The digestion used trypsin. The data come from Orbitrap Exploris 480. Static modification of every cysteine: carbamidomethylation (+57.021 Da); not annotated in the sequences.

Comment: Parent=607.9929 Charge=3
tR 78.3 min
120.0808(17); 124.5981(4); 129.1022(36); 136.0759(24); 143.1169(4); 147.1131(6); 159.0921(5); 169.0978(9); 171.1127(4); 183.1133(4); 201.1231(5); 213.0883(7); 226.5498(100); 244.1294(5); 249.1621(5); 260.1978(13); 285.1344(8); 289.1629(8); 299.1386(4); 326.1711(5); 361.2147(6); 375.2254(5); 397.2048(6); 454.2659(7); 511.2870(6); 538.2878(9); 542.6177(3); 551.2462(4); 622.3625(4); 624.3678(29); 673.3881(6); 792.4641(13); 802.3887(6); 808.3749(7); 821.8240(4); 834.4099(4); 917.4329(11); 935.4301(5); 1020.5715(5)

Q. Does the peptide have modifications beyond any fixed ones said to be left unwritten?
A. Nope.

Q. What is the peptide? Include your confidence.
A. GLKPDIPALDTYYDKL (confident, 99%)

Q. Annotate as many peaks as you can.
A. immonium Y at 136.08 | a2 at 143.12 | b2 at 171.11 | y2 at 260.20 | int. PDI at 326.17 | b7^2 at 361.21 | y3 at 375.23 | int. DIPA at 397.20 | int. LKPD at 454.27 | b5 at 511.29 | y4 at 538.29 | b6 at 624.37 | b8 at 792.46 | y6 at 802.39 | y7 at 917.43 | b10 at 1020.57

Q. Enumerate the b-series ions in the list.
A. b2, b5, b6, b7, b8 and b10.